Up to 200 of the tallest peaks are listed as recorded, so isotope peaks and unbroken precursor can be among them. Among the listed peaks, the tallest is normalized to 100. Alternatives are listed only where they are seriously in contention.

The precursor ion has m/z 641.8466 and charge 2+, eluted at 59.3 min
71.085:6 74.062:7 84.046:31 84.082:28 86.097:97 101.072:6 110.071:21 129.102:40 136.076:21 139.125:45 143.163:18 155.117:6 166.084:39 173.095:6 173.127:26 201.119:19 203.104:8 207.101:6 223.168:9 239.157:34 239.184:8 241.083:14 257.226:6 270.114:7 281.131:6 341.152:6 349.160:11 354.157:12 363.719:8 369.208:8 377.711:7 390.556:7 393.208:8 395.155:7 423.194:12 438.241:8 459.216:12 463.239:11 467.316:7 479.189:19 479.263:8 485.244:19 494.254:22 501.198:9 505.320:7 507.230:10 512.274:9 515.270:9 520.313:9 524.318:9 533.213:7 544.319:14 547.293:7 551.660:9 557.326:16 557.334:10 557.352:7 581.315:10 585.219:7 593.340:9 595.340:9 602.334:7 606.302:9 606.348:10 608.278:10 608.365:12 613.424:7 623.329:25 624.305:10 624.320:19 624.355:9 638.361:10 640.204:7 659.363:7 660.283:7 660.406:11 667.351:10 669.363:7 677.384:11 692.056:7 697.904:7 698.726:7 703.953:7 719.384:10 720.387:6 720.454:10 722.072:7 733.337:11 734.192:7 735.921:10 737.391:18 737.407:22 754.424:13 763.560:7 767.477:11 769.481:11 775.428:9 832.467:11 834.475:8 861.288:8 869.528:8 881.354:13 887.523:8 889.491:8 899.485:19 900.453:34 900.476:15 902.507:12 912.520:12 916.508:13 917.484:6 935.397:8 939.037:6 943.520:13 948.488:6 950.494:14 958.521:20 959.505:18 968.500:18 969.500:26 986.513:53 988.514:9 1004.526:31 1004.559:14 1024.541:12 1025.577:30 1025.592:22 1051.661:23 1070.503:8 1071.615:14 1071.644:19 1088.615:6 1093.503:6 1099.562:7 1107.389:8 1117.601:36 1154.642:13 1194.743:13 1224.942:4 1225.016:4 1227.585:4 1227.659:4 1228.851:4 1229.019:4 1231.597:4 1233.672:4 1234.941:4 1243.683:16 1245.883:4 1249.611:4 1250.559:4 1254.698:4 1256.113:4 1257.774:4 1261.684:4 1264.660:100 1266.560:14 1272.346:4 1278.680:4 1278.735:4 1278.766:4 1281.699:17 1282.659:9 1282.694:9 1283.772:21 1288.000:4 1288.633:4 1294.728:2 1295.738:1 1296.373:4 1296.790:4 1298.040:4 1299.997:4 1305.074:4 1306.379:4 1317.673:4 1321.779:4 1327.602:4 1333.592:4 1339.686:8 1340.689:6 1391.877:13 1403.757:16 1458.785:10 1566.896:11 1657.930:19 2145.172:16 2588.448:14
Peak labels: 166.084 = y1 | 1025.577 = y8 | 1154.642 = y9 | 485.244 = b4 | 754.424 = b6 | 377.711 = b6(2+) | 917.484 = b7 | 1004.526 = b8 | 1117.601 = b9 | 241.083 = b2-NH3 | 623.329 = b5-H2O | 624.305 = b5-NH3 | 737.391 = b6-NH3 | 369.208 = b6-NH3(2+) | 899.485 = b7-H2O | 900.453 = b7-NH3 | 986.513 = b8-H2O | 494.254 = b8-NH3(2+) | 101.072 = a1 | 889.491 = a7 | 84.046 = imm E-H2O | 86.097 = imm L/I | 136.076 = imm Y
Peptide call: QELNRLYSLF (confidence 0.99)
Chemical formula: C59H91N15O17; Mass error: +5.4 ppm; Share of listed intensity explained: 24%; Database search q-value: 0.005; Protein: Phospholipase DDHD1 (DDHD1, Q8NEL9)

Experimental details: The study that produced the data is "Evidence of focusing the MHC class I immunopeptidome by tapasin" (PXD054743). The sample was sourced from Homo sapiens. The sample: strain: LCL 721.220; material: B-lymphoblast cell line; genotype: HLA-B*44:02 with tapasin; extract: MHC class I immunoaffinity purified peptides, acid eluted; fraction: 6. Measurement was carried out with no protease digestion. Analysis was carried out on TripleTOF 5600.